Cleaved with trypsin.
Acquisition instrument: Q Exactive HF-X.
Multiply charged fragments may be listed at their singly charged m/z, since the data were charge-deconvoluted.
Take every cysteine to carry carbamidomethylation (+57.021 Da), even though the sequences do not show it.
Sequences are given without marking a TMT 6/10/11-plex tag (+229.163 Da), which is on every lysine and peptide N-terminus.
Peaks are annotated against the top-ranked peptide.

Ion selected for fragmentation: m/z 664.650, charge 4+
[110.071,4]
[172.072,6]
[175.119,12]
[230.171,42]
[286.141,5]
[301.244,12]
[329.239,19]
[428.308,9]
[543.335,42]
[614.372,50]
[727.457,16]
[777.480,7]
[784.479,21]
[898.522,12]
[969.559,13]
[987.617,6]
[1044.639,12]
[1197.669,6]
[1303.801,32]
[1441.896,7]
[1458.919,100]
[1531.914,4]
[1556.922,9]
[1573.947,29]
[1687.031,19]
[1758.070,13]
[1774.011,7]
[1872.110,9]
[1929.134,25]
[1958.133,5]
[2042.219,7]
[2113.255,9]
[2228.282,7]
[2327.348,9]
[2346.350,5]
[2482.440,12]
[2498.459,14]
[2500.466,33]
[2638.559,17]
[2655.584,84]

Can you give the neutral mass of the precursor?
Neutral mass: 2654.571 Da; formula: (m/z − 1.00728) × 4.

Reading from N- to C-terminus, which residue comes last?
Arginine, symbol R.

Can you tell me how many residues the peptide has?
A total of 20 residues.

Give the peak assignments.
172.072 (internal GN) | 175.119 (y1) | 230.171 (tag ion) | 286.141 (internal VDA) | 301.244 (a1) | 329.239 (b1) | 428.308 (b2) | 543.335 (b3) | 614.372 (b4) | 727.457 (b5) | 777.480 (y5) | 784.479 (b6) | 898.522 (b7) | 969.559 (b8) | 987.617 (y7) | 1044.639 (y8) | 1197.669 (b10) | 1441.896 (y10-NH3) | 1458.919 (y10) | 1556.922 (y11-NH3) | 1573.947 (y11) | 1687.031 (y12) | 1758.070 (y13) | 1872.110 (y14) | 1929.134 (y15) | 2042.219 (y16) | 2113.255 (y17) | 2228.282 (y18) | 2327.348 (y19) | 2655.584 (prec)

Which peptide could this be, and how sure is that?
{"VVDALGNAIDGKGPIGSKTR": "confident"}

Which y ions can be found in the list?
y1, y5, y7, y8, y10, y11, y12, y13, y14, y15, y16, y17, y18 and y19.

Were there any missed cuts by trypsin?
Missed sites: 2, after K12 and K18.

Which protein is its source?
ATP synthase F(1) complex subunit alpha, mitochondrial (ATP5F1A, P25705), residues 150 to 169.

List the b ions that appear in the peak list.
b1, b2, b3, b4, b5, b6, b7, b8 and b10.